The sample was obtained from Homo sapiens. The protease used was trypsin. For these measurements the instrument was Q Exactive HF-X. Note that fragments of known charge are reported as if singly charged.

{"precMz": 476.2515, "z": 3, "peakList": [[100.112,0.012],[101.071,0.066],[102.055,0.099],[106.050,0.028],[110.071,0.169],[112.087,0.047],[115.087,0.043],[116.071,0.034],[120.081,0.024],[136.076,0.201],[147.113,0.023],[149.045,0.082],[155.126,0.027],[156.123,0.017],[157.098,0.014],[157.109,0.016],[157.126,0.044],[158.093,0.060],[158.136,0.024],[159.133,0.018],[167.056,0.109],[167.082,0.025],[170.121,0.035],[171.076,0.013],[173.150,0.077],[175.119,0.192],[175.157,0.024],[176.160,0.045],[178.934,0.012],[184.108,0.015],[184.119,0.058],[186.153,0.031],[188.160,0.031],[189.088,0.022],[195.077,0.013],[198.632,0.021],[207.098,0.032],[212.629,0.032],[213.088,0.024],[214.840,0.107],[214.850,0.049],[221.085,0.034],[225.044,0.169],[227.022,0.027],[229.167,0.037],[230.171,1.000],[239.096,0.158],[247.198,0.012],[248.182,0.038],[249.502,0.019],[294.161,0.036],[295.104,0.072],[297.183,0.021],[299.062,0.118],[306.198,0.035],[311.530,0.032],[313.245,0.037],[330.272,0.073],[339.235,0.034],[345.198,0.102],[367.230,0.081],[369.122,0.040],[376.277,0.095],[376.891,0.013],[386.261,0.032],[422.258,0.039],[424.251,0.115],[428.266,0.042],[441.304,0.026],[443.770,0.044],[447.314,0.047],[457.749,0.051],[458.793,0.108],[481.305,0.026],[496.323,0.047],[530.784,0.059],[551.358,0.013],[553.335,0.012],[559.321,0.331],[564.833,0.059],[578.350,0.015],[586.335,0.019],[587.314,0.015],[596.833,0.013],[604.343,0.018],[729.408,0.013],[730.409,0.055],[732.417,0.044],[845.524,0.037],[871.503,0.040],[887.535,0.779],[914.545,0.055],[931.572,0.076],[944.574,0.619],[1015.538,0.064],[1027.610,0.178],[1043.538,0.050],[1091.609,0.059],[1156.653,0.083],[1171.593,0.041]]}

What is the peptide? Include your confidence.
[TMT6plex]-HGYK[TMT6plex]M[Oxidation]ETS (almost certain, 98%)

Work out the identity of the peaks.
102.055 = imm(E), 106.050 = y1+, 110.071 = imm(H), 136.076 = imm(Y), 184.119 = b1++, 189.088 = y2-H2O+, 207.098 = y2+, 212.629 = b2++, 230.171 = cleaved tag, 294.161 = b3++, 339.235 = a1+, 367.230 = b1+, 424.251 = b2+, 559.321 = a3+, 578.350 = internal GYK[TMT6plex], 587.314 = b3+, 944.574 = b4+, 1027.610 = b5-CH4SO+, 1091.609 = b5+, 1156.653 = b6-CH4SO+

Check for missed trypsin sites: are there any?
It contains 1, located after K4.